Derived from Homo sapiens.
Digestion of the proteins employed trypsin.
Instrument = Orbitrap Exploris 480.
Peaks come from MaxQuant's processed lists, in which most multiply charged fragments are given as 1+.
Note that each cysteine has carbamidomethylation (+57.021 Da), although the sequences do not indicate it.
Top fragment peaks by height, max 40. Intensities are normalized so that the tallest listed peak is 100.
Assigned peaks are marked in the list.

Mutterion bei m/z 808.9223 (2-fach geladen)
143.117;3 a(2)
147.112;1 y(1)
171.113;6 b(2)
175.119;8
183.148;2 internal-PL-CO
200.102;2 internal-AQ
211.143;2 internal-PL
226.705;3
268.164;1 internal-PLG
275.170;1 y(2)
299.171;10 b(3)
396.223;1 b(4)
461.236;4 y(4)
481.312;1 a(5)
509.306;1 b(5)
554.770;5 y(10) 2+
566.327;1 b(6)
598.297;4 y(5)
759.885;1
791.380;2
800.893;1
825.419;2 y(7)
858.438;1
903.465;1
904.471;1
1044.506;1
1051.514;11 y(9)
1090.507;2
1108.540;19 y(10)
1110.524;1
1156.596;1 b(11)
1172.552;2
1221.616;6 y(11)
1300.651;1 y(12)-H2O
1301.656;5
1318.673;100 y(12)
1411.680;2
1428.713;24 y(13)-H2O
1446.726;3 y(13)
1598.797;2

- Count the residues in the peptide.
  It contains 15 residues.

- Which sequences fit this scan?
  VAQPLGPENLHGEQK, confident, 99%

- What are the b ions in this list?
  b2, b3, b4, b5, b6 and b11.

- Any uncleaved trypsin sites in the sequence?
  No, none.

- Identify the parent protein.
  Ubiquitin carboxyl-terminal hydrolase 20 (USP20, Q9Y2K6), residues 892 to 906.